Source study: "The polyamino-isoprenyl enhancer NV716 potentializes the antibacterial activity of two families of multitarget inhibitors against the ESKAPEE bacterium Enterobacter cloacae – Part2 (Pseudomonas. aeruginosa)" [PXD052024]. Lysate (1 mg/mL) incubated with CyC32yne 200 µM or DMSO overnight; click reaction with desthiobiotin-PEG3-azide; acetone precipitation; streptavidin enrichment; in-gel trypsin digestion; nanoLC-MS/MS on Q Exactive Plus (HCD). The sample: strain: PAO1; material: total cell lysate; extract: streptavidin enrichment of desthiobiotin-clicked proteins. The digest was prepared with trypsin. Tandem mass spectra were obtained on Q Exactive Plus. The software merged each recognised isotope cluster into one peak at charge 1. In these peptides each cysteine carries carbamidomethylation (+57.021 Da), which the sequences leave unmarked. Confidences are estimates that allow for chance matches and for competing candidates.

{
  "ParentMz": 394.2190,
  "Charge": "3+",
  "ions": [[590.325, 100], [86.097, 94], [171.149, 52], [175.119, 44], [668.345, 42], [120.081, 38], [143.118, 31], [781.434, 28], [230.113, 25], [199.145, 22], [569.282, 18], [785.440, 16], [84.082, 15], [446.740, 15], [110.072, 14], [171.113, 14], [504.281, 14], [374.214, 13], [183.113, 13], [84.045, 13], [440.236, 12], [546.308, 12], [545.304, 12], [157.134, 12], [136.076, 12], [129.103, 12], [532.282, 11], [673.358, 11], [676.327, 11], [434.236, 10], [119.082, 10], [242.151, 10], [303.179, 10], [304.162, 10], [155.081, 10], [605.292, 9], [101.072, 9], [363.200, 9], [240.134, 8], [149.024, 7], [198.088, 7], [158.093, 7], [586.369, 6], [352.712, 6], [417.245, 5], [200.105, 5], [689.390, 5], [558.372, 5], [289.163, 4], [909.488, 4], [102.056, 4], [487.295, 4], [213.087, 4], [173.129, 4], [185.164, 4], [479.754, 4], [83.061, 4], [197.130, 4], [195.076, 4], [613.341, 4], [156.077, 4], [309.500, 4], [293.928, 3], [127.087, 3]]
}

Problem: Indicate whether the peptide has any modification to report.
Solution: No modification to report.

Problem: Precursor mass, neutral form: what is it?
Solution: 1179.635 Da, obtained as 3 × (m/z − 1.00728).

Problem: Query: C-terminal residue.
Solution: Arginine [R].

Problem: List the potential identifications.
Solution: VATQIVEHQR
Est. probability: 99%
Runners-up: n/a

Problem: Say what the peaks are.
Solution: 84.05 is imm. E-H2O, 86.10 is imm. L/I, 101.07 is imm. Q, 102.06 is imm. E, 110.07 is imm. H, 143.12 is a2+, 158.09 is y1-NH3+, 171.11 is b2+, 175.12 is y1+, 303.18 is y2+, 440.24 is y3+, 446.74 is y7-NH3++, 532.28 is y9-H2O++, 569.28 is y4+, 668.35 is y5+, 781.43 is y6+, 909.49 is y7+

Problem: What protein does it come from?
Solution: RNA polymerase sigma-54 factor (rpoN, P49988), residues 363 to 372.

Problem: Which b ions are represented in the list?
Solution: b2.

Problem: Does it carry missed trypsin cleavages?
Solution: No missed cleavages.

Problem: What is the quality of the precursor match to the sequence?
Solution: Against the calculated m/z of 394.2193, the error is -0.7 ppm.